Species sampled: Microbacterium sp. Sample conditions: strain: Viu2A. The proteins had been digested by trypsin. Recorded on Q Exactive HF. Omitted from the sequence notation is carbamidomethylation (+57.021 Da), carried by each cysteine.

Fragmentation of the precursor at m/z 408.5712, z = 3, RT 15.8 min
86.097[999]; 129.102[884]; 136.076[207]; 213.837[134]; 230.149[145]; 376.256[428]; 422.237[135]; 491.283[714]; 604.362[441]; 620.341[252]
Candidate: KAVYSAIDTKK
Match probability: 90%
Modifications: none
Molecular formula: C55H94N14O17
Calculated mass: 1222.6921 Da
Intensity explained: 94%
Measured neutral mass: 1222.692 Da
Order taken from the database: K1-A6, T9-K11
Fragment annotation: 376.26 (y3), 491.28 (y4), 604.36 (y5), 620.34 (b6), 129.10 (y1-H2O), 230.15 (internal TK), 86.10 (L/I immonium), 136.08 (Y immonium)